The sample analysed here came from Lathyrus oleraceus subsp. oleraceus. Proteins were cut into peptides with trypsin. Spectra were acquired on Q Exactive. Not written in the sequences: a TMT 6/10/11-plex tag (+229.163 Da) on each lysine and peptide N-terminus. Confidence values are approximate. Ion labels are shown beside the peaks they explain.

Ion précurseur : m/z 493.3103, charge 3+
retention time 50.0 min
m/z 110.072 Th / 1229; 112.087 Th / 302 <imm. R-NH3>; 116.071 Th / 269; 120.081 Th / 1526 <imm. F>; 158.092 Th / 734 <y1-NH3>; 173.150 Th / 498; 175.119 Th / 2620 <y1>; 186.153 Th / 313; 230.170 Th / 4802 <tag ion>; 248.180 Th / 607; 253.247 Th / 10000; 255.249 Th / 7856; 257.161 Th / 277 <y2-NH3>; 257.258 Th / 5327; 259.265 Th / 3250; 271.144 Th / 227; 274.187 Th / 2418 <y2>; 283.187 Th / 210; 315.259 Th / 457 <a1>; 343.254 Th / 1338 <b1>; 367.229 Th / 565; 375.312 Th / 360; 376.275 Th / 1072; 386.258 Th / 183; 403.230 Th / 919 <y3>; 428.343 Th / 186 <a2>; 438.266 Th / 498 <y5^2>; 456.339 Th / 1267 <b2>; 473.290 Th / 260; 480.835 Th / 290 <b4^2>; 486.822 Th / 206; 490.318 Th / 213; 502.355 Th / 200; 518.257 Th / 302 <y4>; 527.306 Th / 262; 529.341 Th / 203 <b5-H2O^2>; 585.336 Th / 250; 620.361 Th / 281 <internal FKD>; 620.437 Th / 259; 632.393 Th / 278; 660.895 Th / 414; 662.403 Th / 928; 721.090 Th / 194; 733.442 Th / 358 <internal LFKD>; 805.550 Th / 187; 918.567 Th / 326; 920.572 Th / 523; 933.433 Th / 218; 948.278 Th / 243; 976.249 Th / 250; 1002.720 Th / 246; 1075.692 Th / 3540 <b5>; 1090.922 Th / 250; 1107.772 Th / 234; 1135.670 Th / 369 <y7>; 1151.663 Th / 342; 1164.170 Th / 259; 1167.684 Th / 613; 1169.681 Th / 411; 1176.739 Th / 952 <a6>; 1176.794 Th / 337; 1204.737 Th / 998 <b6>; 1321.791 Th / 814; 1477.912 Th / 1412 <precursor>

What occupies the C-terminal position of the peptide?
Arginine (R).

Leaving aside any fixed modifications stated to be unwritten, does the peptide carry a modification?
No.

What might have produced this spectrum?
LLFKDEVR
Assignment confidence: very strong

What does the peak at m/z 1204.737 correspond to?
The peak at m/z 1204.737 belongs to b6, i.e. the first 6 residues (LLFKDE), charge 1+.

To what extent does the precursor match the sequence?
Calculation gives m/z 493.3096, hence an error of +1.4 ppm.

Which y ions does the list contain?
y1, y2, y3, y4, y5 and y7.

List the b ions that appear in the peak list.
b1, b2, b4, b5 and b6.